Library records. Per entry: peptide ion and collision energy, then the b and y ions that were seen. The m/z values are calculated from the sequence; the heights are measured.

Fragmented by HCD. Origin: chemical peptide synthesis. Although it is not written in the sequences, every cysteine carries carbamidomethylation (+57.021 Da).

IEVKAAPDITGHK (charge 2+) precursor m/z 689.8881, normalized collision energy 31
    147.113,17 y1+
    243.134,100 b2+
    284.172,10 y2+
    341.193,10 y3+
    442.241,11 y4+
    470.297,7 b4+
    519.291,46 y10++
    519.795,17 b10++
    541.334,24 b5+
    555.325,17 y5+
    568.825,56 y11++
    612.372,26 b6+
    616.835,6 b12++
    633.346,11 y12++
    670.352,4 y6+
    767.405,76 y7+
    838.442,54 y8+
    909.479,94 y9+
    1037.574,36 y10+
    1038.583,13 b10+
    1136.642,14 y11+

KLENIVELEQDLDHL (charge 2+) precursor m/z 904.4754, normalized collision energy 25
    242.186,17 b2+
    269.161,66 y2+
    371.229,26 b3+
    384.188,22 y3+
    485.272,8 b4+
    497.272,28 y4+
    598.356,56 b5+
    612.299,15 y5+
    697.424,48 b6+
    740.357,27 y6+
    783.886,3 y13++
    826.467,33 b7+
    838.928,100 b14++
    840.428,6 y14++
    869.400,37 y7+
    939.551,24 b8+
    982.484,37 y8+
    1068.594,18 b9+
    1111.527,48 y9+
    1196.652,6 b10+
    1210.595,58 y10+
    1311.679,8 b11+
    1323.679,9 y11+
    1424.763,4 b12+
    1437.722,8 y12+
    1539.790,8 b13+
    1566.765,3 y13+

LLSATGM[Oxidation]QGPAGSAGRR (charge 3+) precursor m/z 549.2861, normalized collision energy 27
    227.175,13 b2+
    314.207,2 b3+
    580.783,8 y12++
    631.307,12 y13++
    666.826,10 y14++
    710.341,100 y15++
    766.884,9 y16++

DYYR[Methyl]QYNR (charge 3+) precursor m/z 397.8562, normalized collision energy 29
    175.119,7 y1+
    279.098,2 b2+
    289.162,6 y2+
    375.704,15 y5++
    452.225,6 y3+
    457.236,100 y6++
    538.767,9 y7++
    580.284,8 y4+
    740.336,2 b5+

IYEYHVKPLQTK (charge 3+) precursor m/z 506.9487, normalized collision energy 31
    147.113,11 y1+
    248.160,11 y2+
    277.155,10 b2+
    376.219,3 y3+
    475.793,25 y8++
    557.324,29 y9++
    586.356,30 y5+
    621.846,40 y10++
    703.377,100 y11++
    714.451,22 y6+
    813.519,19 y7+
    950.578,5 y8+

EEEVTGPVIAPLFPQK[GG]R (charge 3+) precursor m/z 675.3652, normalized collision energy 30
    175.119,6 y1+
    259.092,10 b2+
    321.688,12 y4++
    388.135,12 b3+
    395.222,7 y5++
    417.257,3 y2+
    487.203,4 b4+
    500.290,25 y7++
    535.809,7 y8++
    642.368,61 y4+
    645.273,5 b6+
    690.411,9 y11++
    718.922,4 y12++
    769.446,6 y13++
    789.437,29 y5+
    841.394,16 b8+
    902.521,9 y6+
    954.478,2 b9+
    999.573,100 y7+
    1070.611,44 y8+
    1183.695,8 y9+

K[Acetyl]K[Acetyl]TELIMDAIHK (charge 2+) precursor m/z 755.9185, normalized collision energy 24
    284.172,22 y2+
    341.218,99 b2+
    442.266,15 b3+
    468.293,16 y4+
    571.309,13 b4+
    682.866,15 b11++
    684.393,13 b5+
    714.360,42 y6+
    827.444,42 y7+
    940.528,18 y8+
    1069.571,15 y9+
    1170.619,100 y10+
    1340.724,17 y11+

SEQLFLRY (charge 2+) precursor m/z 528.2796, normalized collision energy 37
    182.081,10 y1+
    217.082,42 b2+
    299.671,4 y4++
    338.182,27 y2+
    345.140,20 b3+
    451.266,39 y3+
    458.225,3 b4+
    598.335,100 y4+
    711.419,80 y5+
    839.477,72 y6+
    874.478,1 b7+
    968.520,2 y7+

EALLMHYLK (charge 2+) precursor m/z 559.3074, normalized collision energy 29
    147.113,28 y1+
    201.087,52 b2+
    260.197,8 y2+
    314.171,30 b3+
    402.725,21 y6++
    423.260,24 y3+
    459.267,31 y7++
    494.786,21 y8++
    560.319,43 y4+
    691.360,100 y5+
    804.444,93 y6+
    858.418,8 b7+
    917.528,51 y7+
    971.502,15 b8+
    988.565,9 y8+

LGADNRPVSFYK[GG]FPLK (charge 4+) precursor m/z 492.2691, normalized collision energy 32
    147.113,37 y1+
    171.113,32 b2+
    179.128,2 y3++
    242.150,6 b3+
    252.663,2 y4++
    260.197,23 y2+
    357.177,3 b4+
    357.250,100 y3+
    373.732,3 y5++
    412.225,3 b8++
    455.263,10 y6++
    455.741,7 b9++
    499.286,2 y11+++
    504.318,82 y4+
    528.797,3 y7++
    529.275,5 b10++
    537.276,2 b13+++
    599.321,6 y14+++
    610.807,3 b11++
    618.328,3 y15+++
    627.321,8 b6+
    746.456,56 y5+
    748.425,9 y11++
    805.446,15 y12++
    823.442,5 b8+
    862.960,29 y13++
    898.478,5 y14++
    909.519,35 y6+
    1056.588,8 y7+
    1057.542,22 b10+
    1143.620,9 y8+
    1220.606,6 b11+